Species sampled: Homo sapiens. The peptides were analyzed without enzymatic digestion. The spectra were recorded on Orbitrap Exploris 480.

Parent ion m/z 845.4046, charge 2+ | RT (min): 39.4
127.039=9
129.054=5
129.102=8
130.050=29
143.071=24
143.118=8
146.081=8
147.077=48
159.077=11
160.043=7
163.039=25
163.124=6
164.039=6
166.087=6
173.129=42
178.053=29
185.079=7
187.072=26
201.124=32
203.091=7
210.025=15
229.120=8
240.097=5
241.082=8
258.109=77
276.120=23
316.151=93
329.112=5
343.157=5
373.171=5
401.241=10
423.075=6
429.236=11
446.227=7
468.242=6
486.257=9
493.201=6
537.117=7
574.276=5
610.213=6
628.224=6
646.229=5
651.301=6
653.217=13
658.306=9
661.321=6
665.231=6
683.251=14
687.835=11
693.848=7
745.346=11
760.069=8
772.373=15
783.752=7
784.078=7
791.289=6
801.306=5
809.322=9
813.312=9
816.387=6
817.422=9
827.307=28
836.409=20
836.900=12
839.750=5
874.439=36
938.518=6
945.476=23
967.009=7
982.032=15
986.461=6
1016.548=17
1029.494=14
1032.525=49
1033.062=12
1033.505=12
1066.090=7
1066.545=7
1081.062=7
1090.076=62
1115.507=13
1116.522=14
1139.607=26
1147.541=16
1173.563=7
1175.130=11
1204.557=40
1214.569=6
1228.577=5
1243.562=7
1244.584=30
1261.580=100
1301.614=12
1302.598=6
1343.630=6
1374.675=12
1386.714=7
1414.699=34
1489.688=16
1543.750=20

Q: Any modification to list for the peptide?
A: Nope.

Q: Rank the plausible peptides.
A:
1. SLDLGGDSAGRSGAGLEQ, 99%

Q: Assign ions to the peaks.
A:
mz,ion
1261.580,y14+
316.151,b3+
258.109,y2-H2O+
1032.525,y11+
147.077,y1+
173.129,a2+
1204.557,y13+
874.439,y9+
1414.699,b16+
201.124,b2+
1244.584,b14+
130.050,y1-NH3+
276.120,y2+
945.476,y10+
836.409,precursor-H2O++
1543.750,b17+
1489.688,y16+
1147.541,y12+
772.373,b17++
1029.494,b11+
1116.522,b12+
836.900,precursor-NH3++
1301.614,b15+
1374.675,y15+
687.835,y15++
745.346,b8+
159.077,int. SA
429.236,b4+
401.241,a4+
486.257,b5+
658.306,b7+
817.422,y8+
229.120,int. LD
446.227,y4+
1243.562,y14-H2O+
1173.563,b13+
651.301,b15++
661.321,y7+
816.387,b9+
468.242,b5-H2O+
574.276,y6+

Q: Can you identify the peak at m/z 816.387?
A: The ion observed at m/z 816.387 is b9+. It represents the first 9 residues (SLDLGGDSA), charge 1+.

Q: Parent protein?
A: Heterogeneous nuclear ribonucleoprotein U (HNRNPU, Q00839), residues 59 to 76.

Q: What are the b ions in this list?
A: b2, b3, b4, b5, b7, b8, b9, b11, b12, b13, b14, b15, b16 and b17.